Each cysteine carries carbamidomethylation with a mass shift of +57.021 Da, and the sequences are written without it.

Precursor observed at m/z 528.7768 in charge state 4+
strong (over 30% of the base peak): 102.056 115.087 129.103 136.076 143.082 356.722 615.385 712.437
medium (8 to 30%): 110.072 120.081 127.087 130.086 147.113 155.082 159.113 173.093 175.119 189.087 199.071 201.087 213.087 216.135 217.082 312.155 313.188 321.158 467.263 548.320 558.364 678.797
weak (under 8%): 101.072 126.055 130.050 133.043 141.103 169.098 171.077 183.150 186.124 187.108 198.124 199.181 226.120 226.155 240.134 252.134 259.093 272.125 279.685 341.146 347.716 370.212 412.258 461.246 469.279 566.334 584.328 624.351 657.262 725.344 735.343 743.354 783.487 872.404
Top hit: AAESVSKPDVSEEAPGPSKVK
Estimated confidence: 0.90
Other candidates: none
PTMs: none
Monoisotopic mass: 2111.0746 Da
Matched intensity: 55%
Backbone bonds with an ion: 6 of 20
Source protein: Replication termination factor 2 (RTF2, Q9BY42)
Location: 204-224
What each peak is: immonium E = 102.056, a2+ = 115.087, y1-H2O+ = 129.103, y1-NH3+ = 130.086, b2+ = 143.082, y1+ = 147.113, internal APG = 226.120, internal PGP = 252.134, b3+ = 272.125, y5++ = 279.685, internal PDV = 312.155, internal SKP = 313.188, b4-H2O+ = 341.146, y7-H2O++ = 347.716, y7++ = 356.722, internal GPSK = 370.212, internal VSKP = 412.258, internal PGPSK = 467.263, y5+ = 558.364, internal PGPSKV = 566.334, y6+ = 615.385, y7+ = 712.437

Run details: Sample: Homo sapiens. Conditions of this sample: material: peripheral blood mononuclear cells; treatment: inflammatory stimulation plus dexamethasone; extract: nuclear proteins; method: Q Exactive LC-MS/MS. Cleaved with trypsin. Fragmentation technique: HCD.